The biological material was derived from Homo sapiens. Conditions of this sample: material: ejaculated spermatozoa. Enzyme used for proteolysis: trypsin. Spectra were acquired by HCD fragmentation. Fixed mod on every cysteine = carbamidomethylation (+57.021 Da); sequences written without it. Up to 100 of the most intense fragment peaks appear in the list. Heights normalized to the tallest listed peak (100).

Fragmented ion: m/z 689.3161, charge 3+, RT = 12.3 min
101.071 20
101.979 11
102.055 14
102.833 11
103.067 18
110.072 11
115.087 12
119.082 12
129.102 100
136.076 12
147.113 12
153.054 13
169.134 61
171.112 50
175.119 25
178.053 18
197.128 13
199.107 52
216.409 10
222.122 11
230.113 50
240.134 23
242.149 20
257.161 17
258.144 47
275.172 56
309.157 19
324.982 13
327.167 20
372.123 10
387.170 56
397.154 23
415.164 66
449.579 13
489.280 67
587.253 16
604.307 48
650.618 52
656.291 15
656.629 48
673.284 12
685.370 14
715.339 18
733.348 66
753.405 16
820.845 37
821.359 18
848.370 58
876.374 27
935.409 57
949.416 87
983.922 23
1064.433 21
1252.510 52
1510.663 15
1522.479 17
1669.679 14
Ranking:
  VPTQMEKSTDTDEDNVTR - 0.99
Modified residues: none
Mass error: -0.2 ppm
Matched intensity: 44%
Cleavages seen: 11 of 17
Source protein: Calcium-binding tyrosine phosphorylation-regulated protein (CABYR, O75952)
Precursor neutral mass: 2064.926 Da
Order not fixed by the main ion series: T3-Q4, M5-K7, S8-T9, N15-T17
Assignments: 175.119 (y1) | 489.280 (y4) | 604.307 (y5) | 733.348 (y6) | 848.370 (y7) | 949.416 (y8) | 1064.433 (y9) | 1252.510 (y11) | 820.845 (y14++) | 935.409 (y16++) | 983.922 (y17++) | 656.291 (y17+++) | 197.128 (b2) | 715.339 (y6-H2O) | 876.374 (y15-NH3++) | 169.134 (a2) | 309.157 (int. PTQ-H2O) | 327.167 (int. PTQ) | 101.071 (imm Q) | 102.055 (imm E)